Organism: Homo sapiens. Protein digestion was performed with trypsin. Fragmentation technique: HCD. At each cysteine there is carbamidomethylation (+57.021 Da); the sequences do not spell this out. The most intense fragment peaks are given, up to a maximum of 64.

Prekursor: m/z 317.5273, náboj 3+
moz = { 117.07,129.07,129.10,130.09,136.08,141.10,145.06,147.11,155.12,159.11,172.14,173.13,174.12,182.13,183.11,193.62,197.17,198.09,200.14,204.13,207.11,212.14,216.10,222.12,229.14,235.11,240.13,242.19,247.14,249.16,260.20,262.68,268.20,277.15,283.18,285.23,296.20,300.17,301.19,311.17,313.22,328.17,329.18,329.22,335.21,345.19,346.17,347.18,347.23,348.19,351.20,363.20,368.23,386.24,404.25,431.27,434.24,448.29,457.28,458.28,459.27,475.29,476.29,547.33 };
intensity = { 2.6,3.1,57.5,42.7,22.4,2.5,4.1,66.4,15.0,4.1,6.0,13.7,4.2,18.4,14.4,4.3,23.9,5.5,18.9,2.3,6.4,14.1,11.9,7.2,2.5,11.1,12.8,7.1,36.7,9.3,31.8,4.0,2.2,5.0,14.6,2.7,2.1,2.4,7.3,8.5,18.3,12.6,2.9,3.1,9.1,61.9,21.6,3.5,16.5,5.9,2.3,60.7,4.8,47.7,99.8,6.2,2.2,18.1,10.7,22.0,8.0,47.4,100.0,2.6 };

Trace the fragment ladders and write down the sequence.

With m/z 317.5273 and charge 3+, the precursor has a neutral mass of 949.560 Da.

With water plus a proton (19.018) as the starting point, the y ladder from the C-terminus reads:
y1 147.11: +128.09 = K
y2 260.20: +113.09 = L/I
y3 347.23: +87.03 = S
y4 404.25: +57.02 = G
y5 475.29: +71.04 = A
Last y ion to MH+: 475.28 = an open gap

b-ion series, N-terminus onward, starting at 1.007 (a proton):
b2 200.14: +199.13 = perhaps A + K (order unknown)
b3 363.20: +163.06 = Y
b4 476.29: +113.09 = L/I
b5 547.33: +71.04 = A

Result: (199.13 Da)YLAGSLK, incomplete where a mass is shown. Each L may be isoleucine.

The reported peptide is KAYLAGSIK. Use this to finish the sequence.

199.13 = KA (calculated 199.132)
Its calculated mass is 949.560 Da, and the precursor gives 949.560.

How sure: 0.99
Explained peaks:
mz,ion
147.11,y1
260.20,y2
347.23,y3
174.12,y3^2
404.25,y4
475.29,y5
200.14,b2
363.20,b3
476.29,b4
547.33,b5
129.10,y1-18
130.09,y1-17
242.19,y2-18
329.22,y3-18
386.24,y4-18
193.62,y4-18^2
457.28,y5-18
229.14,y5-18^2
182.13,b2-18
183.11,b2-17
345.19,b3-18
458.28,b4-18
172.14,a2
335.21,a3
448.29,a4
117.07,int GS-28
129.07,int AG
145.06,int GS
198.09,int AGS-18
207.11,int AY-28
216.10,int AGS
235.11,int AY
249.16,int YL-28
277.15,int YL
348.19,int AYL
136.08,imm. Y